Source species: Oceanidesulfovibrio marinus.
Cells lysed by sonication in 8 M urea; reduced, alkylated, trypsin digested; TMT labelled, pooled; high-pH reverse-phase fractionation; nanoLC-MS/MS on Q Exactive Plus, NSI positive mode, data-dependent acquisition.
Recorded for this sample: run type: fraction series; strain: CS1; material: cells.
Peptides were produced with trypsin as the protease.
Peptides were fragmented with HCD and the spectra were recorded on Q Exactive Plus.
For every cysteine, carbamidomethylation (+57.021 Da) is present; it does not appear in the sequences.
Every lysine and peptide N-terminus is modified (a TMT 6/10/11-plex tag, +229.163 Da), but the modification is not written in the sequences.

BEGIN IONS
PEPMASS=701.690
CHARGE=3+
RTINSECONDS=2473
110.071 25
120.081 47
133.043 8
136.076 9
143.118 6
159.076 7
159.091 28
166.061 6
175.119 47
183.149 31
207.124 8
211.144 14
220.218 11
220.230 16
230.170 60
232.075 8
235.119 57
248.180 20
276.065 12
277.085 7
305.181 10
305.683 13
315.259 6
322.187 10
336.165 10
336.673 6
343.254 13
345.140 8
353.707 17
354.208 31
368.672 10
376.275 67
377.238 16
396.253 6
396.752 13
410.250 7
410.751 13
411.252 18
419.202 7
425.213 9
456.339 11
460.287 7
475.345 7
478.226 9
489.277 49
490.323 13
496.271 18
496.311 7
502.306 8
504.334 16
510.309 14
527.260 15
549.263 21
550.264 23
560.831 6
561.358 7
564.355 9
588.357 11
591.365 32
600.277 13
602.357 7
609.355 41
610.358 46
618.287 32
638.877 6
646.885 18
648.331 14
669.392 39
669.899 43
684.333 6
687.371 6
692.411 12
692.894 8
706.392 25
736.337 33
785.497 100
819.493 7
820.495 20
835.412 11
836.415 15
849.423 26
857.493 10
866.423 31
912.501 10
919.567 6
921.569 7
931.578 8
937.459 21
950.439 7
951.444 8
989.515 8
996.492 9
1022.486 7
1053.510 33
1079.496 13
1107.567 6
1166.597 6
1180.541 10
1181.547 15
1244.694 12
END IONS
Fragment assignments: y1+ at 376.275; tag ion at 230.170; immonium F at 120.081; b7+ at 1053.510; b4+ at 736.337; y3+ at 591.365; y5+ at 866.423; b5+ at 849.423; y4+ at 706.392; y6+ at 937.459; y2+ at 504.334; b6+ at 996.492; immonium C(cam) at 133.043; b7-CH4SO+ at 989.515; b8+ at 1166.597; y8+ at 1107.567
Peptide call: ETM(ox)ELFGLACDSQK
Est. probability: 0.99
Formula: C84[13C]8H149N19[15N]2O30S2
Calculated mass: 2102.0430 Da
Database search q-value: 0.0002
Source protein: histidine kinase (DQK91_03305, A0A6P1ZMQ7)
Protein positions: 360-373
Taxon: Oceanidesulfovibrio marinus
Order taken from the database: E1-E4